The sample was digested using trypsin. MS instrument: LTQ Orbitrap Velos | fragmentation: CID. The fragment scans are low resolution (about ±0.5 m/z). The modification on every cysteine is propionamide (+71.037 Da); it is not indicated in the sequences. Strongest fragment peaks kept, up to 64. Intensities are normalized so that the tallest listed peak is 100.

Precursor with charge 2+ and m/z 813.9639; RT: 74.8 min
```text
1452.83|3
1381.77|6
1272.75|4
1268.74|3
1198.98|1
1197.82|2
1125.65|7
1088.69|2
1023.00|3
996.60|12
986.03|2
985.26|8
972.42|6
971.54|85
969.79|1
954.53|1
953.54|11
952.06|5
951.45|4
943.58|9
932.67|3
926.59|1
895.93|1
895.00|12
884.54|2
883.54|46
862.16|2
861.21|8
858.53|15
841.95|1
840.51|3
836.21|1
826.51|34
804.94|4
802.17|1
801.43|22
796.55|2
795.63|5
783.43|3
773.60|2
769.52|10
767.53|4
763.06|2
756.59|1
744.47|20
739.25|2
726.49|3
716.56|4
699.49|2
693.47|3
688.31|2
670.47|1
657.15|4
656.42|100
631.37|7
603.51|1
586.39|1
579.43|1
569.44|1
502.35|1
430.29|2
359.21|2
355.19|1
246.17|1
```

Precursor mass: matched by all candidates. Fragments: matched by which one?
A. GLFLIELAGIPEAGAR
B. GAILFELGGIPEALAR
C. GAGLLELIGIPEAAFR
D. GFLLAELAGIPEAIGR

B

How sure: high
Matched peaks: {"246.17": "y(2)", "430.29": "y(4)", "502.35": "b(5)", "631.37": "b(6)", "656.42": "y(6)", "693.47": "y(13)++", "716.56": "a(7)", "726.49": "b(7)-H2O", "744.47": "b(7)", "769.52": "y(7)", "783.43": "b(8)-H2O", "801.43": "b(8)", "804.94": "precursor-H2O++", "826.51": "y(8)", "840.51": "b(9)-H2O", "858.53": "b(9)", "883.54": "y(9)", "884.54": "y(9) 13C", "943.58": "a(10)", "953.54": "b(10)-H2O", "954.53": "b(10)-H2O 13C", "971.54": "b(10)", "972.42": "b(10) 13C", "996.60": "y(10)", "1125.65": "y(11)", "1268.74": "b(13)", "1272.75": "y(12)", "1381.77": "b(14)", "1452.83": "b(15)"}